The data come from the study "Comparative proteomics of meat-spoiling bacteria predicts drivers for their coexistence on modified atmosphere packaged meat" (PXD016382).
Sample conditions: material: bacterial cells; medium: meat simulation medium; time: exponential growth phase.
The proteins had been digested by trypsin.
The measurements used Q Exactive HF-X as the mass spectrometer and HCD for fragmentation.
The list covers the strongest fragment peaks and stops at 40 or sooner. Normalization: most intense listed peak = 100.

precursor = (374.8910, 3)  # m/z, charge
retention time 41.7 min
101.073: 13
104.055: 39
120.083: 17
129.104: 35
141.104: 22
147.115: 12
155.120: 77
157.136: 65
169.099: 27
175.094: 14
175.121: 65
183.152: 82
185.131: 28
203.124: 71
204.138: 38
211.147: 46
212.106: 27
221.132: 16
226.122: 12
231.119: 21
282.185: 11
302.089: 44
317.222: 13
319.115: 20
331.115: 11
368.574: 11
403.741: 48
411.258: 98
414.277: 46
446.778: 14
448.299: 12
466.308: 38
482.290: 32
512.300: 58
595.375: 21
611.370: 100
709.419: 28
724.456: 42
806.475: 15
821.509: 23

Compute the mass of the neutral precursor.
Result 1121.651 Da; calc: (m/z − 1.00728) × 3.

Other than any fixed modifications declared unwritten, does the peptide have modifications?
None.

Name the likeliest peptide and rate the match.
VMAPIVSHLR
Conf.: 99%
Not ruled out: none close

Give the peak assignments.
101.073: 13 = ?
104.055: 39 = Imm-M
120.083: 17 = ?
129.104: 35 = ?
141.104: 22 = ?
147.115: 12 = ?
155.120: 77 = ?
157.136: 65 = ?
169.099: 27 = ?
175.094: 14 = ?
175.121: 65 = y1+
183.152: 82 = ?
185.131: 28 = ?
203.124: 71 = a2+
204.138: 38 = ?
211.147: 46 = ?
212.106: 27 = ?
221.132: 16 = ?
226.122: 12 = ?
231.119: 21 = b2+
282.185: 11 = internal API
302.089: 44 = ?
317.222: 13 = ?
319.115: 20 = ?
331.115: 11 = ?
368.574: 11 = ?
403.741: 48 = ?
411.258: 98 = y7++
414.277: 46 = ?
446.778: 14 = y8++
448.299: 12 = ?
466.308: 38 = ?
482.290: 32 = ?
512.300: 58 = y4+
595.375: 21 = ?
611.370: 100 = b6+
709.419: 28 = ?
724.456: 42 = y6+
806.475: 15 = ?
821.509: 23 = y7+
Probably mixed in: ALMPNIAHVR, 3+, precursor 374.55. Ions: b2+ 185.131, y4+ 482.290, y5+ 595.375, y6+ 709.419, y7+ 806.475